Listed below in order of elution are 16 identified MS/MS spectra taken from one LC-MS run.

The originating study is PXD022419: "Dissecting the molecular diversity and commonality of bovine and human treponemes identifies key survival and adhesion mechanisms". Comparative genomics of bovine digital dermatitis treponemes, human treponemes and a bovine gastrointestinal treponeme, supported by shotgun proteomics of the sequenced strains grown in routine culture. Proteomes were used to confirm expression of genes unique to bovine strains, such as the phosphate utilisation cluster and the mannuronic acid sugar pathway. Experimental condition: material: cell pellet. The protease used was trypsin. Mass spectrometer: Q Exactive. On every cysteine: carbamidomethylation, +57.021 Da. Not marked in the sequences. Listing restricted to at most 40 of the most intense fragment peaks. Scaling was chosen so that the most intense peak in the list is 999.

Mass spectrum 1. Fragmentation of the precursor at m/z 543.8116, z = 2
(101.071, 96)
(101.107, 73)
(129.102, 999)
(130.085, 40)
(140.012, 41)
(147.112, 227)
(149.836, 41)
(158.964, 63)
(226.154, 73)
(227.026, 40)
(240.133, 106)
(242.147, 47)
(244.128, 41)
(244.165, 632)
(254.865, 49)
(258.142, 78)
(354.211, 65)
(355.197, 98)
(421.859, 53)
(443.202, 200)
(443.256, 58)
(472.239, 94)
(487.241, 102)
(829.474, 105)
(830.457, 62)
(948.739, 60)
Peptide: KETAATLQPK
Confidence: 0.90
Other possibilities: -
Elemental formula: C47H83N13O16
Monoisotopic mass: 1085.6081 Da
Matched intensity: 74%
Cleavages seen: 3 of 9
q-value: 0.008
Fragment matches: 101.071 immonium Q | 101.107 a1 | 129.102 y1-H2O | 130.085 y1-NH3 | 147.112 y1 | 226.154 y2-H2O | 240.133 b2-H2O | 244.128 internal TAA | 244.165 y2 | 258.142 b2 | 354.211 y3-H2O | 355.197 y3-NH3 | 829.474 y8

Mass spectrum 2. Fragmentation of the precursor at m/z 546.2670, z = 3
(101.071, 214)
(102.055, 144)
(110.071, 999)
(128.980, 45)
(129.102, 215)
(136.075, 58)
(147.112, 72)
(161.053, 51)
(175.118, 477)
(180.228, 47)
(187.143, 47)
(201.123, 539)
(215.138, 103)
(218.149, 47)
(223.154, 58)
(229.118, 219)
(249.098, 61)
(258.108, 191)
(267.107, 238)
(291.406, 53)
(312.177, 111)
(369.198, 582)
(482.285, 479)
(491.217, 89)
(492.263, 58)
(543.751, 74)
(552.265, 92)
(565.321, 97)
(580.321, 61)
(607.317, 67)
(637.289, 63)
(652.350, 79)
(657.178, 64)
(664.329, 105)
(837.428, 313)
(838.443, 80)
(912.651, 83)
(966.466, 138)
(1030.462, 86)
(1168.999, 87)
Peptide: VEQLHEANSM(+15.99)LGHR
Confidence: 0.90
Other possibilities: -
Elemental formula: C67H109N23O23S
Monoisotopic mass: 1635.7787 Da
Matched intensity: 75%
Cleavages seen: 6 of 13
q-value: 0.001
Fragment matches: 101.071 immonium Q | 102.055 immonium E | 110.071 immonium H | 175.118 y1 | 201.123 a2 | 229.118 b2 | 249.098 internal HE-H2O | 258.108 internal EQ | 267.107 internal HE | 312.177 y2 | 369.198 y3 | 482.285 y4 | 565.321 y5-CH4SO | 607.317 b5 | 652.350 y6-CH4SO | 837.428 y8-CH4SO | 966.466 y9-CH4SO | 1030.462 y9

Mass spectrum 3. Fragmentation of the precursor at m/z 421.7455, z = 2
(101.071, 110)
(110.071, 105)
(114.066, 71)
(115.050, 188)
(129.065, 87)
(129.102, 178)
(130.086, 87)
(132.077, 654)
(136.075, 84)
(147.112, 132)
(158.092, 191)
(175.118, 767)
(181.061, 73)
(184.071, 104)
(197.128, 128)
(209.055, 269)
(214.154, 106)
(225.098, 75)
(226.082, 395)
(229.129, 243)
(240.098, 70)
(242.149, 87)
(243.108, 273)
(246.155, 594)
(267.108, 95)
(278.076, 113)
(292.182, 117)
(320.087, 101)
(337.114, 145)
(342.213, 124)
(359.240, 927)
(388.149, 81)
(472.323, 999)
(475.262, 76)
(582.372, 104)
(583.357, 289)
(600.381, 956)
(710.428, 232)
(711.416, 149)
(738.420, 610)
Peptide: NQQIIAR
Confidence: 0.99
Other possibilities: -
Elemental formula: C35H63N13O11
Monoisotopic mass: 841.4770 Da
Matched intensity: 63%
Cleavages seen: 5 of 6
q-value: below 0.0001
Fragment matches: 101.071 immonium Q | 158.092 y1-NH3 | 175.118 y1 | 214.154 internal QI-CO | 225.098 b2-H2O | 226.082 b2-NH3 | 229.129 y2-NH3 | 242.149 internal QI | 243.108 b2 | 246.155 y2 | 292.182 y5-NH3^2 | 342.213 y3-NH3 | 359.240 y3 | 472.323 y4 | 583.357 y5-NH3 | 600.381 y5 | 711.416 y6-NH3

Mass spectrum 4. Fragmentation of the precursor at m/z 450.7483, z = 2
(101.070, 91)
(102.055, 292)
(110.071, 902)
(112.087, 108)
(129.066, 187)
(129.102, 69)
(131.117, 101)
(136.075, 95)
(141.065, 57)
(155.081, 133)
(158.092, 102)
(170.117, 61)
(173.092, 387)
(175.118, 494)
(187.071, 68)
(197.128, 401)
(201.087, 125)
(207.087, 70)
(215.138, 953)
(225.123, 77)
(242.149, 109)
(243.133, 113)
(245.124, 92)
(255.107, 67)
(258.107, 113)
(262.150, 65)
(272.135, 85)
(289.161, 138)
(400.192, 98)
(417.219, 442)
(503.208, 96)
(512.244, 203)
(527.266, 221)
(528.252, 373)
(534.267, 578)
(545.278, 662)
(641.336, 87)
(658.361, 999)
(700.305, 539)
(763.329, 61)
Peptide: EILQQNR
Confidence: 0.99
Other possibilities: -
Elemental formula: C37H65N13O13
Monoisotopic mass: 899.4825 Da
Matched intensity: 55%
Cleavages seen: 5 of 6
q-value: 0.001
Fragment matches: 101.070 immonium Q | 102.055 a1 | 112.087 immonium R-NH3 | 158.092 y1-NH3 | 175.118 y1 | 215.138 a2 | 225.123 b2-H2O | 242.149 internal LQ | 243.133 b2 | 272.135 y2-NH3 | 289.161 y2 | 400.192 y3-NH3 | 417.219 y3 | 527.266 y4-H2O | 528.252 y4-NH3 | 545.278 y4 | 641.336 y5-NH3 | 658.361 y5

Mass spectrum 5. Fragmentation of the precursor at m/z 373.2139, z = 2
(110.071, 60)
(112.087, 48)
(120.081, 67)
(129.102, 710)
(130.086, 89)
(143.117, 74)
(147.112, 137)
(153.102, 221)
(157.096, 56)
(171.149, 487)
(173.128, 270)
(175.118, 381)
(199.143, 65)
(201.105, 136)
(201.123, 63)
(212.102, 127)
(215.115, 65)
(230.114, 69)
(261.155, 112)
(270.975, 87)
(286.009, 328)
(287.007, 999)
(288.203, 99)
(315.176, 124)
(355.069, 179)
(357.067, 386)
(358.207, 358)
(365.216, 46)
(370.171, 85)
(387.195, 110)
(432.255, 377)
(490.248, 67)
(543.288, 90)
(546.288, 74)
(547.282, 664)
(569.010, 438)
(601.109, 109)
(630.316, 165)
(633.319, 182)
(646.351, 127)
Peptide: VVDSLGR
Confidence: 0.95
Other possibilities: -
Elemental formula: C31H56N10O11
Monoisotopic mass: 744.4130 Da
Matched intensity: 27%
Cleavages seen: 4 of 6
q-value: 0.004
Fragment matches: 112.087 immonium R-NH3 | 171.149 a2 | 175.118 y1 | 199.143 b2 | 215.115 y2-NH3 | 432.255 y4 | 547.282 y5 | 646.351 y6

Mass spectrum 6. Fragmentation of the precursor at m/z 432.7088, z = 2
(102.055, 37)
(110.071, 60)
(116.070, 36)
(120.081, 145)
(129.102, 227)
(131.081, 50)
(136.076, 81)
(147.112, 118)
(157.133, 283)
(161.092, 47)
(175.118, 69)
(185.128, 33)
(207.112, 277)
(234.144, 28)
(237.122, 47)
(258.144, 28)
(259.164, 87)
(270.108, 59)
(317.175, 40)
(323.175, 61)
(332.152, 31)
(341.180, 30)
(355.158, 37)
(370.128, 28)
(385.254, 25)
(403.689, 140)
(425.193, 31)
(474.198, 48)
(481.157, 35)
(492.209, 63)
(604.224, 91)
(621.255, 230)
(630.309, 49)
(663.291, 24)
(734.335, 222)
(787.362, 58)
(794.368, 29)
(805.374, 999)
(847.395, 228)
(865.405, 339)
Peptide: SFGPDVDK
Confidence: 0.90
Other possibilities: -
Elemental formula: C38H57N9O14
Monoisotopic mass: 863.4025 Da
Matched intensity: 18%
Cleavages seen: 2 of 7
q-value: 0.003
Fragment matches: 120.081 immonium F | 129.102 y1-H2O | 147.112 y1 | 207.112 a2 | 630.309 y6

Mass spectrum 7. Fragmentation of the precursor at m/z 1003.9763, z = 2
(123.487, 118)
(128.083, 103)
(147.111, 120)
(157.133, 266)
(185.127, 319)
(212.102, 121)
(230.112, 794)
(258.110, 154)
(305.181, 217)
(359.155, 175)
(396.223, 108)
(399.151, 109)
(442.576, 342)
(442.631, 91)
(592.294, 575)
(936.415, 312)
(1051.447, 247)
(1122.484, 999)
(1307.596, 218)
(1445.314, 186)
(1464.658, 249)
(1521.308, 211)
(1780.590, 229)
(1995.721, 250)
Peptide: LATQESAALADTNEGTESAK
Confidence: 0.90
Other possibilities: -
Elemental formula: C81H135N23O36
Monoisotopic mass: 2005.9440 Da
Matched intensity: 69%
Cleavages seen: 8 of 19
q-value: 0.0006
Fragment matches: 147.111 y1 | 157.133 a2 | 185.127 b2 | 212.102 internal TQ-H2O | 230.112 internal TQ | 305.181 y3 | 359.155 internal TQE | 396.223 b4-H2O | 592.294 y6 | 936.415 y9 | 1051.447 y10 | 1122.484 y11 | 1464.658 y15

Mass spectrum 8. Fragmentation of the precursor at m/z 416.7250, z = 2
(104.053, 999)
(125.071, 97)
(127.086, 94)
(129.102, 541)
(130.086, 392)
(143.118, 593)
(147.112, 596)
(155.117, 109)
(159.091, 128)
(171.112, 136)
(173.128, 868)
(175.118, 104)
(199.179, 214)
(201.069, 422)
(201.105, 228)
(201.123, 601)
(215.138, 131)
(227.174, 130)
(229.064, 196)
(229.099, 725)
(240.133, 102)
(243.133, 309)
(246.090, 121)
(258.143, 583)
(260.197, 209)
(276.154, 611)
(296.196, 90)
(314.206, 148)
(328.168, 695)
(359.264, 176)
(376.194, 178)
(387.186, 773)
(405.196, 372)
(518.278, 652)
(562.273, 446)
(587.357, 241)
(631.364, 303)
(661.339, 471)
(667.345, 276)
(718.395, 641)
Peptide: MNPMVIK
Confidence: 0.95
Other possibilities: -
Elemental formula: C36H65N9O9S2
Monoisotopic mass: 831.4347 Da
Matched intensity: 24%
Cleavages seen: 4 of 6
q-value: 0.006
Fragment matches: 104.053 immonium M | 129.102 y1-H2O | 130.086 y1-NH3 | 147.112 y1 | 229.064 b2-NH3 | 246.090 b2 | 260.197 y2 | 359.264 y3 | 587.357 y5

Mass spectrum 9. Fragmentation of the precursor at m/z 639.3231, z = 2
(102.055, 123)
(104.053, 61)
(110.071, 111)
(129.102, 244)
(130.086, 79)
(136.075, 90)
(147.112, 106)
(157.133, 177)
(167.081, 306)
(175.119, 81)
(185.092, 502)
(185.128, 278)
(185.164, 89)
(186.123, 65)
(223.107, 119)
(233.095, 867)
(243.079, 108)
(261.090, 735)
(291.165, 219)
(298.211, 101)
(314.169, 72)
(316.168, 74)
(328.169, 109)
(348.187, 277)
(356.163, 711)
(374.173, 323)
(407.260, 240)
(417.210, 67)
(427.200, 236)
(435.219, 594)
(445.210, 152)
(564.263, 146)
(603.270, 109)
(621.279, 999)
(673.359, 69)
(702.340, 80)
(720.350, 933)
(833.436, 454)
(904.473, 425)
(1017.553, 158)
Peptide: EMLAIVGESGSGK
Confidence: 0.99
Other possibilities: -
Elemental formula: C53H92N14O20S
Monoisotopic mass: 1276.6333 Da
Matched intensity: 83%
Cleavages seen: 10 of 12
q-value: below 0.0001
Fragment matches: 102.055 a1 | 104.053 immonium M | 129.102 y1-H2O | 130.086 y1-NH3 | 147.112 y1 | 157.133 internal LA-CO | 185.128 internal LA | 186.123 y2-H2O | 233.095 a2 | 243.079 b2-H2O | 261.090 b2 | 291.165 y3 | 298.211 internal LAI | 316.168 internal MLA | 348.187 y4 | 356.163 b3-H2O | 374.173 b3 | 417.210 y5-H2O | 427.200 b4-H2O | 435.219 y5 | 445.210 b4 | 564.263 y6 | 603.270 y7-H2O | 621.279 y7 | 702.340 y8-H2O | 720.350 y8 | 833.436 y9 | 904.473 y10 | 1017.553 y11

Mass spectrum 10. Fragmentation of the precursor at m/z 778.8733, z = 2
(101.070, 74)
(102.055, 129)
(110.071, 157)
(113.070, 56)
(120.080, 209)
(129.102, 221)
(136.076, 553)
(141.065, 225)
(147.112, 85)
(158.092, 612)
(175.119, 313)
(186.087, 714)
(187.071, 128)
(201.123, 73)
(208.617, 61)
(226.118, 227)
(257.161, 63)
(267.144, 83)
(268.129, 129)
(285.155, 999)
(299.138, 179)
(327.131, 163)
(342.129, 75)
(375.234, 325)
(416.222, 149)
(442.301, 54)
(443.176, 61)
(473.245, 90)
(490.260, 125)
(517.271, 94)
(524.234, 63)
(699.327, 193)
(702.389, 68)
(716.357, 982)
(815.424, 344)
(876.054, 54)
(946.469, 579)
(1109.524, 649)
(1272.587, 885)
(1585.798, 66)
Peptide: NAVYYMVPEDTVR
Confidence: 0.99
Other possibilities: -
Elemental formula: C69H105N17O22S
Monoisotopic mass: 1555.7341 Da
Matched intensity: 80%
Cleavages seen: 9 of 12
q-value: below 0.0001
Fragment matches: 102.055 immonium E | 136.076 immonium Y | 158.092 a2 | 175.119 y1 | 186.087 b2 | 201.123 internal TV | 257.161 a3 | 267.144 b3-H2O | 268.129 b3-NH3 | 285.155 b3 | 299.138 internal YY-CO | 327.131 internal YY | 342.129 internal PED | 375.234 y3 | 443.176 internal PEDT | 490.260 y4 | 699.327 y6-NH3 | 716.357 y6 | 815.424 y7 | 946.469 y8 | 1109.524 y9 | 1272.587 y10

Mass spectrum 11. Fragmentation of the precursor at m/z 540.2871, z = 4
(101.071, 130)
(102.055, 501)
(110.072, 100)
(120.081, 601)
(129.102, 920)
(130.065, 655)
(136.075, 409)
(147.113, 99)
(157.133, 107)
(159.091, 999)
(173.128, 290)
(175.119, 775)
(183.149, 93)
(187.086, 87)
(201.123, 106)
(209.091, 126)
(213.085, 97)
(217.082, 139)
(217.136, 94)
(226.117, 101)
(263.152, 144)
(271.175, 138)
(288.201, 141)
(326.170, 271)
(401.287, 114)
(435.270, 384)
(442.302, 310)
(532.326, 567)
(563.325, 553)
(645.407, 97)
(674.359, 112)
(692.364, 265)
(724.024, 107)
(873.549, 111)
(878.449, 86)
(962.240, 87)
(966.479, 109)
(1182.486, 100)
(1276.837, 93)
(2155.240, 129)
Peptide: KNPDAKPIDTISWEQFIR
Confidence: 0.90
Other possibilities: -
Elemental formula: C98H152N26O29
Monoisotopic mass: 2157.1219 Da
Matched intensity: 55%
Cleavages seen: 6 of 17
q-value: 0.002
Fragment matches: 101.071 immonium Q | 102.055 immonium E | 120.081 immonium F | 159.091 immonium W | 173.128 internal IS-CO | 175.119 y1 | 201.123 internal IS | 213.085 internal PD | 217.082 internal DT | 226.117 b2-NH3 | 271.175 y2-NH3 | 288.201 y2 | 326.170 internal PID | 435.270 y3 | 563.325 y4 | 674.359 y5-H2O | 692.364 y5 | 878.449 y6

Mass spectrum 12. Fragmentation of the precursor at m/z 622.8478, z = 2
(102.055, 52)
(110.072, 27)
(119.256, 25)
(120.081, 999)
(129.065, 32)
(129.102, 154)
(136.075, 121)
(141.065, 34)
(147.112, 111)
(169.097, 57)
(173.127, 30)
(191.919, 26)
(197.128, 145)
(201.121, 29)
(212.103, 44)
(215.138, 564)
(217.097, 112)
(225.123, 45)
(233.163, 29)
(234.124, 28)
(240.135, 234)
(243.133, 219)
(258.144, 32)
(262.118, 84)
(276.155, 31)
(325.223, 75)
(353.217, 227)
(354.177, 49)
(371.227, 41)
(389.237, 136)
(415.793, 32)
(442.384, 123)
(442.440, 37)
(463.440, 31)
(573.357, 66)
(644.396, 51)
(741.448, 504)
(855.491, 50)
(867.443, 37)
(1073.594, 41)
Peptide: ELFNPAALLEK
Confidence: 0.99
Other possibilities: -
Elemental formula: C58H93N13O17
Monoisotopic mass: 1243.6812 Da
Matched intensity: 79%
Cleavages seen: 8 of 10
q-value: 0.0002
Fragment matches: 102.055 a1 | 120.081 immonium F | 129.102 y1-H2O | 147.112 y1 | 169.097 internal PA | 212.103 internal NP | 215.138 a2 | 225.123 b2-H2O | 234.124 internal FN-CO | 240.135 internal PAA | 243.133 b2 | 258.144 y2-H2O | 262.118 internal FN | 276.155 y2 | 353.217 internal PAAL | 354.177 internal NPAA | 371.227 y7^2 | 389.237 y3 | 573.357 y5 | 644.396 y6 | 741.448 y7 | 855.491 y8

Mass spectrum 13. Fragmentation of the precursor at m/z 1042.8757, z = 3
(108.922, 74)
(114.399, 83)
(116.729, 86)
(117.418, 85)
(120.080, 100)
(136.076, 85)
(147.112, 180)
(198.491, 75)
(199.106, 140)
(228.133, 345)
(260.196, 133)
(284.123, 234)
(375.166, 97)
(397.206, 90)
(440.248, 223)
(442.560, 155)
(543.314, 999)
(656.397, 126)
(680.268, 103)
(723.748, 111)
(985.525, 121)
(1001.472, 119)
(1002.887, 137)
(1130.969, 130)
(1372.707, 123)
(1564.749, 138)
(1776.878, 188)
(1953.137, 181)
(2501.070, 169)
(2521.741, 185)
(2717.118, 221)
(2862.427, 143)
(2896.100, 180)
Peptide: INM(+15.99)PLLGDAFPTLQVQTTQGPMTLPADLK
Confidence: 0.90
Other possibilities: -
Elemental formula: C139H228N34O43S2
Monoisotopic mass: 3125.6141 Da
Matched intensity: 52%
Cleavages seen: 8 of 28
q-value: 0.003
Fragment matches: 120.080 immonium F | 147.112 y1 | 199.106 internal PT | 228.133 b2 | 260.196 y2 | 284.123 internal PAD | 375.166 b3 | 397.206 internal LPAD | 440.248 internal PTLQ | 543.314 y5 | 656.397 y6 | 985.525 y9 | 1372.707 y13

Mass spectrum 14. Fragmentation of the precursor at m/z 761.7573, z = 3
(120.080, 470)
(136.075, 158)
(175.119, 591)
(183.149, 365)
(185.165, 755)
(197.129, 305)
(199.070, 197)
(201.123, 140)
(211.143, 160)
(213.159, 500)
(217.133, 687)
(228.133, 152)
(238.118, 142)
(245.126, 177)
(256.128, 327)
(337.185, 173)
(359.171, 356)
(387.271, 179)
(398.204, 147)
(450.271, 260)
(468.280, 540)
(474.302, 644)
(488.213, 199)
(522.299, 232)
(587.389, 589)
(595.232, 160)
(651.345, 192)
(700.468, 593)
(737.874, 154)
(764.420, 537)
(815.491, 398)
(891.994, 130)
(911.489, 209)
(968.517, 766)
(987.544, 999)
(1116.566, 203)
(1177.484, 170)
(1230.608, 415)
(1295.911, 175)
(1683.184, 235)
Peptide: IVATTIPIPFNEGDDLISIVR
Confidence: 0.99
Other possibilities: -
Elemental formula: C104H171N25O32
Monoisotopic mass: 2282.2522 Da
Matched intensity: 65%
Cleavages seen: 10 of 20
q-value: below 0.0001
Fragment matches: 120.080 immonium F | 175.119 y1 | 183.149 internal IP-CO | 185.165 a2 | 201.123 internal IS | 211.143 internal IP | 213.159 b2 | 217.133 internal PF-CO | 245.126 internal PF | 359.171 internal PFN | 387.271 y3 | 468.280 b5-H2O | 474.302 y4 | 488.213 internal PFNE | 587.389 y5 | 700.468 y6 | 737.874 y13^2 | 815.491 y7 | 987.544 y9 | 1230.608 y11

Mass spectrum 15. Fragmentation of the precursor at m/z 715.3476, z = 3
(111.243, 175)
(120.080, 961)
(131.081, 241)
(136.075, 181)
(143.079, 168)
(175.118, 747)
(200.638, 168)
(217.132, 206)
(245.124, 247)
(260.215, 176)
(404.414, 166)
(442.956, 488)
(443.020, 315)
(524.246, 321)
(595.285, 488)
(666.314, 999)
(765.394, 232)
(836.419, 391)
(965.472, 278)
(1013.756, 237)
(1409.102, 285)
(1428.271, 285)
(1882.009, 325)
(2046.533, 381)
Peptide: GTSDSPFVFLEQAVAAAYDR
Confidence: 0.90
Other possibilities: -
Elemental formula: C96H142N24O32
Monoisotopic mass: 2143.0222 Da
Matched intensity: 56%
Cleavages seen: 6 of 19
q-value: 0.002
Fragment matches: 120.080 immonium F | 131.081 a2 | 136.075 immonium Y | 143.079 internal AA | 175.118 y1 | 524.246 y4 | 595.285 y5 | 666.314 y6 | 765.394 y7 | 836.419 y8

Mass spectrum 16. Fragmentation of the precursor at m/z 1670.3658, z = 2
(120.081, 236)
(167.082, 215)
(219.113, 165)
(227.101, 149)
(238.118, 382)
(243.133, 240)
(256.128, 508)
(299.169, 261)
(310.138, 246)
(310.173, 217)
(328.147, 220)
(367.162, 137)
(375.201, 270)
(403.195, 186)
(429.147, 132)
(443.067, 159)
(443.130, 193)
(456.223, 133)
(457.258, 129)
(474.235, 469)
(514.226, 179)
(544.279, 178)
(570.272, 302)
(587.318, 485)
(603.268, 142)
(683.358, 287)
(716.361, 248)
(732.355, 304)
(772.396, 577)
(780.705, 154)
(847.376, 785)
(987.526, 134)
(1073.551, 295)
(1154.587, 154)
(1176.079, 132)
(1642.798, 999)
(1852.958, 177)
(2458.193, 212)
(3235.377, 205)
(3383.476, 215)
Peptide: IEPSAFALNALTELNLPETLELIDTSSFYK
Confidence: 0.90
Other possibilities: -
Elemental formula: C153H239N33O50
Monoisotopic mass: 3338.7174 Da
Matched intensity: 66%
Cleavages seen: 8 of 29
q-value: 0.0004
Fragment matches: 120.081 immonium F | 238.118 internal PSA-H2O | 243.133 b2 | 256.128 internal PSA | 299.169 internal ALN | 310.138 internal PET-H2O | 310.173 y2 | 328.147 internal PET | 403.195 internal PSAF | 474.235 internal PSAFA | 544.279 y4 | 570.272 internal PETLE | 587.318 internal PSAFAL | 683.358 internal PETLEL | 716.361 b7 | 732.355 y6 | 847.376 y7 | 1073.551 y9 | 1154.587 y20-H2O^2 | 1642.798 y14 | 1852.958 y16-NH3